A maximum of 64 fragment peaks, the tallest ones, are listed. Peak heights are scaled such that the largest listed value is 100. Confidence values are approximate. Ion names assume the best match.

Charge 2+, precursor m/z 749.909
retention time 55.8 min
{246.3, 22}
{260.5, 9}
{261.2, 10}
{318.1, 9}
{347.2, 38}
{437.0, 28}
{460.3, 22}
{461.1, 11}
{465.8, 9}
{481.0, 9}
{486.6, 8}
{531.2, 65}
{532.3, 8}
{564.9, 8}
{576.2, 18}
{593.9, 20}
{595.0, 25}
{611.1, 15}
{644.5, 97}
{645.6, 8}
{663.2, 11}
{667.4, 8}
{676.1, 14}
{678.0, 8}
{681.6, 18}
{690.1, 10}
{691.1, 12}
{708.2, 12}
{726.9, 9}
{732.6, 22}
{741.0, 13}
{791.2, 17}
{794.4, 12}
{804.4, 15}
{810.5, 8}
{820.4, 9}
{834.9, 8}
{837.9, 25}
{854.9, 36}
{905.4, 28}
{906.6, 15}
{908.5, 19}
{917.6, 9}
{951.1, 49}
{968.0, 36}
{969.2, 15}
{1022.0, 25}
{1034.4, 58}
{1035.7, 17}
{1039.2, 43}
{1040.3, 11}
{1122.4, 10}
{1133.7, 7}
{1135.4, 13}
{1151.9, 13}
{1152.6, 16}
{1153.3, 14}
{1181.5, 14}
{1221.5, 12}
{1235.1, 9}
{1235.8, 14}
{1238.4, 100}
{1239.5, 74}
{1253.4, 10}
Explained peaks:
ion	m/z
y3 +TAR	347.2
y4 +L	460.3
y5 +A	531.2
y6 +I	644.5
y7 +F	791.2
y8 +N	905.4
y9 +E	1034.4
y10 +F	1181.5
y11 +G	1238.4
b2 +FI	261.2
b3 +G	318.1
b5 +FE	593.9
b6 +N	708.2
b9 +FIA	1039.2
b10 +L	1152.6
b11 +T	1253.4
y11-NH3	1221.5
y12-H2O(2+)	667.4
b5-H2O	576.2
b6-H2O	690.1
b6-NH3	691.1
b10-NH3	1135.4
a4	437.0
prec-H2O(2+)	741.0
y5 isotope	532.3
y6 isotope	645.6
y8 isotope	906.6
b9 isotope	1040.3
y11 isotope	1239.5
Best candidate: FIGFENFIALTAR
How sure: secure, 99%
Theoretical neutral mass: 1497.7980 Da
Matched intensity: 59%
Backbone bonds with an ion: 10 of 12
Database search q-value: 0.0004
Residues whose order the peaks leave open: F1-I2, A12-R13

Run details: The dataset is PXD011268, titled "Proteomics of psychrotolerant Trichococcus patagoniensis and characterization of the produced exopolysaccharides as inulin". The analysed material came from Trichococcus patagoniensis. Recorded for this sample: strain: DSM 18806T; material: cells; treatment: growth at 30 °C; extract: French press lysate, in-gel tryptic digest; fraction: gel slice c. The protein sample was treated with trypsin for digestion. Fragmentation was carried out by CID, with LTQ Orbitrap as the instrument. MS2 resolution: low (0.5 m/z tolerance).